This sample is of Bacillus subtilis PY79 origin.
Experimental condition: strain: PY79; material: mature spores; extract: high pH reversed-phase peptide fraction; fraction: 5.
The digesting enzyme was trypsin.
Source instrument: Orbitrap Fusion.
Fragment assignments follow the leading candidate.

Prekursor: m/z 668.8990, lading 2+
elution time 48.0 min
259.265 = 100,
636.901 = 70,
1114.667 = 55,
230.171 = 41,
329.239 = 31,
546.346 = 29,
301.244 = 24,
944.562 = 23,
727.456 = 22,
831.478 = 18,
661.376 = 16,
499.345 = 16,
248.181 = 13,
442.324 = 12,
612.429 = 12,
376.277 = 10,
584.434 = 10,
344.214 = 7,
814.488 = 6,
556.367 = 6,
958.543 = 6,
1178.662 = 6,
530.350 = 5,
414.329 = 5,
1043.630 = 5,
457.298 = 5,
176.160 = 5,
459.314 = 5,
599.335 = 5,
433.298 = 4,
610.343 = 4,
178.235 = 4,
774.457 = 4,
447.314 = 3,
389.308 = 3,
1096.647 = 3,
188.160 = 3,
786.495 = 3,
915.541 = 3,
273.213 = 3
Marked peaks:
ion	m/z
cleaved tag	230.17
a1+	301.24
b1+	329.24
y1+	376.28
a2+	414.33
b2+	442.32
y2-CH4SO+	459.31
b3+	499.35
y3-CH4SO+	546.35
a4+	584.43
y3+	610.34
b4+	612.43
prec-CH4SO++	636.90
y4-CH4SO+	661.38
b5+	727.46
y5-CH4SO+	774.46
a6+	786.50
b6+	814.49
y6-CH4SO+	831.48
y7-CH4SO+	944.56
Sequence: [TMT6plex]-VIGIN[Deamidated]SM[Oxidation]K[TMT6plex]
Confidence: firm, 99%
Modified residues: a TMT 6/10/11-plex tag on the N-terminus, deamidation on N5, oxidation on M7 and a TMT 6/10/11-plex tag on K8 | Molecular formula: C53[13C]8H107N11[15N]2O17S | Mass error: -0.2 ppm | Share of listed intensity explained: 60% | Backbone bonds with an ion: 7 of 7 | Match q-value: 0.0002 | Protein match: Uncharacterized serine protease YyxA (yyxA, P39668) | Protein's organism: Bacillus subtilis | Order not fixed by the main ion series: none